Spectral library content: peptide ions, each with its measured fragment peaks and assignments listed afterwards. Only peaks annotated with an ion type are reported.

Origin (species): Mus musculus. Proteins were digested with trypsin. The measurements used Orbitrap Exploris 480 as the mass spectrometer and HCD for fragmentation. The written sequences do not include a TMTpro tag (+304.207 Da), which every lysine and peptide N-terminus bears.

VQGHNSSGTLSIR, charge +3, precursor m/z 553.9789
158.093	17	y1-NH3
175.120	100	y1
271.178	12	y2-NH3
305.216	54	whole tag
358.211	9	y3-NH3
363.717	16	b4++
375.237	9	y3
376.290	23	a1
404.285	46	b1
420.739	10	b5++
532.345	37	b2
589.367	91	b3
646.392	18	y6
733.425	26	y7
820.461	17	y8
934.500	21	y9
Assignment confidence: 0.98

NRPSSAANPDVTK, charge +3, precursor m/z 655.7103
185.093	11	int(PS)
213.088	28	int(PD)
305.215	17	whole tag
312.157	8	int(PDV)
419.261	8	b1
432.265	8	y5++
451.323	44	y1
459.263	12	b6++
494.781	14	b7++
543.290	11	b8-NH3++
551.803	41	b8++
552.372	66	y2
558.335	9	b2-NH3
575.363	9	b2
600.330	10	b9++
649.332	9	b10-NH3++
650.034	11	prec-NH3+++
651.441	49	y3
657.844	100	b10++
707.376	13	b11++
766.468	20	y4
863.522	34	y5
900.495	8	b6-NH3
960.560	19	a7
971.530	10	b7-NH3
988.558	19	b7
1074.606	27	a8
1085.574	13	b8-NH3
1102.600	45	b8
1314.680	48	b10
Assignment confidence: 0.99